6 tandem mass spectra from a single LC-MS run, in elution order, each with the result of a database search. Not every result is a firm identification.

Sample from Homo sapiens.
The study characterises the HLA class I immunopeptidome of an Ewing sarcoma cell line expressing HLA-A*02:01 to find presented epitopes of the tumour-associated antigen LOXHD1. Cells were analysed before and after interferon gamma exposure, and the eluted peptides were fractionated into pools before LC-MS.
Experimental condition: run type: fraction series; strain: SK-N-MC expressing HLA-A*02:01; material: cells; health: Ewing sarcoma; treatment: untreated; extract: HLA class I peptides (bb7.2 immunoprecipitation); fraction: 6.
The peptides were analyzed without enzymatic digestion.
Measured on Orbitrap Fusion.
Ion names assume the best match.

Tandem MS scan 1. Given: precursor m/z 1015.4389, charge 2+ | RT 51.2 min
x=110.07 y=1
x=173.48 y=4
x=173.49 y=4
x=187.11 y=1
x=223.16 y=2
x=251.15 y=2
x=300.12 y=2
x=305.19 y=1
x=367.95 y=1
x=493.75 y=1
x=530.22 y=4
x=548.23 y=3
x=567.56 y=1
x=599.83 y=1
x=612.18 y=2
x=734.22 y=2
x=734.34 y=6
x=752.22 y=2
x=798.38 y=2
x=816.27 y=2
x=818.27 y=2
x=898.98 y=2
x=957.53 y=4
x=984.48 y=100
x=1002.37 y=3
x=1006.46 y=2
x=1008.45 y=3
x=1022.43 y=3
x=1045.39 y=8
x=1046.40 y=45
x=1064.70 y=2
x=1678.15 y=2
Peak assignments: none
Candidates: no confident match

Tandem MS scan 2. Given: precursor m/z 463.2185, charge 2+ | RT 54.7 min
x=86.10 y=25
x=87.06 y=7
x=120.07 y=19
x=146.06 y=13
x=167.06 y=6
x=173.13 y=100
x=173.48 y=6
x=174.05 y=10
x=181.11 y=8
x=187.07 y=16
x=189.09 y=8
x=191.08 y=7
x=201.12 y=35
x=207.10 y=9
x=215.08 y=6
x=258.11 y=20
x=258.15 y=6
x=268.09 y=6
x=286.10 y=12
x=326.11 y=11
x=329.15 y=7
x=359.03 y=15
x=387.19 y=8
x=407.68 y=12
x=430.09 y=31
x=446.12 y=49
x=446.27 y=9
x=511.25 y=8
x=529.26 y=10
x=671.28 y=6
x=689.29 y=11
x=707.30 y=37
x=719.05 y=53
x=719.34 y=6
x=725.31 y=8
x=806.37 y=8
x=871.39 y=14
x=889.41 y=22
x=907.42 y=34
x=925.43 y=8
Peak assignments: none
Candidates: none found

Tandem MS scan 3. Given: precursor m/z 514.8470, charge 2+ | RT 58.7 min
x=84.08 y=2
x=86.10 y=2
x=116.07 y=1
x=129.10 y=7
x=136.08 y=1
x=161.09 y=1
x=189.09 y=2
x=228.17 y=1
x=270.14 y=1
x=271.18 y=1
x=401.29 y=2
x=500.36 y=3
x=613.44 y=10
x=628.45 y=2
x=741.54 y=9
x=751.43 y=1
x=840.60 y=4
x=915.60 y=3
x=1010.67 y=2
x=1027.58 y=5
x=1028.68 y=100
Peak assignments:
401.29 y3 +IRL
613.44 y5 +VL
741.54 y6 +K
840.60 y7 +V
189.09 b2 +ST
271.18 y2-NH3
270.14 b3-H2O
161.09 a2
1028.68 parent
84.08 immonium K-NH3
86.10 immonium L/I
Candidates:
1. STVKVLIRL | 95%

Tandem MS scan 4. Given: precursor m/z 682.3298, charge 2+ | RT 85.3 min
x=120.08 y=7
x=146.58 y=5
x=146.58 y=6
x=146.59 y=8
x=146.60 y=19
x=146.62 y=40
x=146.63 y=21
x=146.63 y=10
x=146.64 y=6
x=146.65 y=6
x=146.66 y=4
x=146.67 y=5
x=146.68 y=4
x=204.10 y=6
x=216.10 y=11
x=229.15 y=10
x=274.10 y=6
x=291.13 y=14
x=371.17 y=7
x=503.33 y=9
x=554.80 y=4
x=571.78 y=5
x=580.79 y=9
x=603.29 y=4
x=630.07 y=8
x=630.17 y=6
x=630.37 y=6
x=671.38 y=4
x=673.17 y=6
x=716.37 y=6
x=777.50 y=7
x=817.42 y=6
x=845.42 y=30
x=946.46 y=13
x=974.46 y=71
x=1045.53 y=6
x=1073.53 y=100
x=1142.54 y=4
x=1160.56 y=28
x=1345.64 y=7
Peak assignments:
204.10 y2 +QG
291.13 y3 +S
603.29 b5
716.37 b6 +I
845.42 b7 +E
974.46 b8 +E
1073.53 b9 +V
1160.56 b10 +S
580.79 b10(2+)
274.10 y3-NH3
1142.54 b10-H2O
571.78 b10-H2O(2+)
817.42 a7
946.46 a8
1045.53 a9
216.10 int. SQ
120.08 immonium F
Candidates:
1. [+42.0106]-AAFRDIEEVSQG | 99%

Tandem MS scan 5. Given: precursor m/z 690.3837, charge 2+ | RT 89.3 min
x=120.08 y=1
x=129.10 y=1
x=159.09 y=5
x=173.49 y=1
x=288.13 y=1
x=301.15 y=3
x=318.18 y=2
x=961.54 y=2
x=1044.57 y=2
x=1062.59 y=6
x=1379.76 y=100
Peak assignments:
318.18 y2 +WL
961.54 b8
1062.59 b9 +T
1044.57 b9-H2O
1379.76 parent
120.08 immonium F
159.09 immonium W
Candidates:
1. KLDKESFLTWL | 60%
2. anything else | 40%

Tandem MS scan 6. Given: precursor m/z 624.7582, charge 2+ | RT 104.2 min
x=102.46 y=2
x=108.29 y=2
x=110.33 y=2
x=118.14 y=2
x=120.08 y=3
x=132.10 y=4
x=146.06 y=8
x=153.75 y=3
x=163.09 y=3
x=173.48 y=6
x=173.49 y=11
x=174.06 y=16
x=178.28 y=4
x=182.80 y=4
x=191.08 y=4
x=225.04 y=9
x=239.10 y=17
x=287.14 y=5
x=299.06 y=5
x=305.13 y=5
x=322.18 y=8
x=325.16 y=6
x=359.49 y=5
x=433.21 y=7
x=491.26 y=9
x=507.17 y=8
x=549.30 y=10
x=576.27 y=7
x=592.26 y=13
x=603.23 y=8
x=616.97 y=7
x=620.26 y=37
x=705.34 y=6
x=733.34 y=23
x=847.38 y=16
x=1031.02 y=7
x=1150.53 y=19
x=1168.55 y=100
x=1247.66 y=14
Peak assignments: none
Candidates: not identified